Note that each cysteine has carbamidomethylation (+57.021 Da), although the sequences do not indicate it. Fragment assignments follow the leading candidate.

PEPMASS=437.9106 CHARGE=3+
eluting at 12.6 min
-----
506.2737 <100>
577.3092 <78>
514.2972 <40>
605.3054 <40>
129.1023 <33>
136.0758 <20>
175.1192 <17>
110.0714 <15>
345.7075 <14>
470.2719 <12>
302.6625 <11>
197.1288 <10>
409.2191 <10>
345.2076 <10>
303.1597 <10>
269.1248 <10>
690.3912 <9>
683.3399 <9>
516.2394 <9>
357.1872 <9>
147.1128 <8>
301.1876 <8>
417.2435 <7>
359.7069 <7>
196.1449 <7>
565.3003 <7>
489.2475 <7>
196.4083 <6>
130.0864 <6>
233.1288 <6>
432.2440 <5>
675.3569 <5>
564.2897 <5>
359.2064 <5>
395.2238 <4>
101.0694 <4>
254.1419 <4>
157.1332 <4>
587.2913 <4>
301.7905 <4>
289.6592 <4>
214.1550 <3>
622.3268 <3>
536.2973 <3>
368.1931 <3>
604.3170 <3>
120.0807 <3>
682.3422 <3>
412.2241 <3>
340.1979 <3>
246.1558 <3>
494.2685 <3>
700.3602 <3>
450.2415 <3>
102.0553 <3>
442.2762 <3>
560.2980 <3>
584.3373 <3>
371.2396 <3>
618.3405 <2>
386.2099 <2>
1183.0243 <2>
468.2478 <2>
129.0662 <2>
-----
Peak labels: y(4) 506.27, y(5) 577.31, b(5)-NH3 605.31, imm(Y) 136.08, y(1) 175.12, imm(H) 110.07, b(5)-H2O++ 302.66, y(3) 409.22, b(5)-NH3++ 303.16, y(6) 690.39, y(4)-NH3 489.25, b(6)-H2O++ 359.21, y(10)+++ 395.22, a(1) 101.07, a(2) 214.16, b(5) 622.33, b(5)-H2O 604.32, y(2) 246.16, internal-IKDH 494.27, b(10)-H2O++ 560.30, b(4)-NH3 468.25
Best match: QIKDHIAPYAR
Match confidence: very strong
Modified residues: none
Elemental formula: C59H94N18O16
Calculated mass: 1310.7095 Da
Intensity explained: 54%
Protein: Glycerol-3-phosphate dehydrogenase [NAD(+)] (SMACR_01427, A0A8S8ZVL7)
Position in protein: 247-257
Species: Sordaria macrospora
Order not fixed by the main ion series: I2-H5

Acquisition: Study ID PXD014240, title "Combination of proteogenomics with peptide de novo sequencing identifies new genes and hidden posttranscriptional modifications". This sample is of Sordaria macrospora origin. Conditions of this sample: strain: R19027 (wild type); genotype: wild type; genome: PRJNA391581; material: mycelium; time: 7 days; medium: BMM liquid medium; method: trypsin digestion, pH 8. Peptides were produced with trypsin as the protease.